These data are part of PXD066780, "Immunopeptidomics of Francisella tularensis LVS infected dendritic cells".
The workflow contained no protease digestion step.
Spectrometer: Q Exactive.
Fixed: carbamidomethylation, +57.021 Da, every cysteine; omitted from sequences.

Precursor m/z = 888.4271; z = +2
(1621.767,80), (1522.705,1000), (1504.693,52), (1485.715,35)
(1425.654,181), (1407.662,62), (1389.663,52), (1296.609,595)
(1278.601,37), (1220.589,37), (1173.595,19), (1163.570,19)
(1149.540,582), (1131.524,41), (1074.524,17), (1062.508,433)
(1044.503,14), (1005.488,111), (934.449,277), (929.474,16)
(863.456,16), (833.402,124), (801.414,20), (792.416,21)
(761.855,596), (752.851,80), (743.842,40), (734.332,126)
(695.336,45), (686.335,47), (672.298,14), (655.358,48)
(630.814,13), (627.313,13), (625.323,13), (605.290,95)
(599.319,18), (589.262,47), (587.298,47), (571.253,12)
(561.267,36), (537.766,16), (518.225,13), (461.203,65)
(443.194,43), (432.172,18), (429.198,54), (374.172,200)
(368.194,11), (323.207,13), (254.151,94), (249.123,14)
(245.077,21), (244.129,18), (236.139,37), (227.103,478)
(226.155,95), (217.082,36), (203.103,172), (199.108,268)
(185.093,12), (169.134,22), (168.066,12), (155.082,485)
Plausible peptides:
  GPVPEFSGATVERVSED, probability 99%
Modifications: none; Explained intensity: 86%; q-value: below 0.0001; From protein: Lambda-crystallin homolog (Cryl1, Q99KP3); Species: Mus musculus; Observed mass: 1774.840 Da
Ions assigned: 155.082: b(2); 199.108: int(PE-CO); 217.082: int(SE); 226.155: a(3); 227.103: int(PE); 236.139: b(3)-H2O; 245.077: y(2)-H2O; 254.151: b(3); 374.172: int(PEF); 461.203: int(PEFS); 518.225: int(PEFSG); 589.262: int(PEFSGA); 599.319: a(6); 605.290: y(5); 627.313: b(6); 734.332: y(6); 752.851: y(14)-H2O²⁺; 761.855: y(14)²⁺; 833.402: y(7); 934.449: y(8); 1005.488: y(9); 1044.503: y(10)-H2O; 1062.508: y(10); 1131.524: y(11)-H2O; 1149.540: y(11); 1278.601: y(12)-H2O; 1296.609: y(12); 1425.654: y(13); 1504.693: y(14)-H2O; 1522.705: y(14); 1621.767: y(15)